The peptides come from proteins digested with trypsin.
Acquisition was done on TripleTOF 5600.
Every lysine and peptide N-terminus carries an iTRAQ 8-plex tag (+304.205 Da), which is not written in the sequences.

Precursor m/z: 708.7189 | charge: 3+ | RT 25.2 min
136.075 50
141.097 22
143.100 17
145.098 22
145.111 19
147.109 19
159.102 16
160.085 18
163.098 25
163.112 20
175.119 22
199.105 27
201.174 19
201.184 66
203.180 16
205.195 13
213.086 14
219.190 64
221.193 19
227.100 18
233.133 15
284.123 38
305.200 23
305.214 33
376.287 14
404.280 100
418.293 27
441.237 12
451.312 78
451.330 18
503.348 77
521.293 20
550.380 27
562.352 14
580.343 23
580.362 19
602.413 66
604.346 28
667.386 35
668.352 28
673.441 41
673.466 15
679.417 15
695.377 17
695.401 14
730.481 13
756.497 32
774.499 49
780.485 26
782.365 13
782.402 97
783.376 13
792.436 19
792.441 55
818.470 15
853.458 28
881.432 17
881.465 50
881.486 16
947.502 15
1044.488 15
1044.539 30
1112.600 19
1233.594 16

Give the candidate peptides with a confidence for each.
1. SEFNVYVNSTEVK	99%

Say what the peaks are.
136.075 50 imm. Y
141.097 22 ?
143.100 17 ?
145.098 22 ?
145.111 19 ?
147.109 19 ?
159.102 16 ?
160.085 18 ?
163.098 25 ?
163.112 20 ?
175.119 22 ?
199.105 27 ?
201.174 19 ?
201.184 66 ?
203.180 16 ?
205.195 13 ?
213.086 14 ?
219.190 64 ?
221.193 19 ?
227.100 18 ?
233.133 15 ?
284.123 38 ?
305.200 23 ?
305.214 33 intact tag
376.287 14 ?
404.280 100 ?
418.293 27 ?
441.237 12 ?
451.312 78 y1+
451.330 18 ?
503.348 77 ?
521.293 20 b2+
550.380 27 y2+
562.352 14 ?
580.343 23 ?
580.362 19 ?
602.413 66 ?
604.346 28 ?
667.386 35 ?
668.352 28 b3+
673.441 41 ?
673.466 15 ?
679.417 15 y3+
695.377 17 ?
695.401 14 ?
730.481 13 ?
756.497 32 ?
774.499 49 ?
780.485 26 y4+
782.365 13 ?
782.402 97 b4+
783.376 13 ?
792.436 19 ?
792.441 55 ?
818.470 15 ?
853.458 28 ?
881.432 17 ?
881.465 50 b5+
881.486 16 ?
947.502 15 ?
1044.488 15 ?
1044.539 30 b6+
1112.600 19 ?
1233.594 16 ?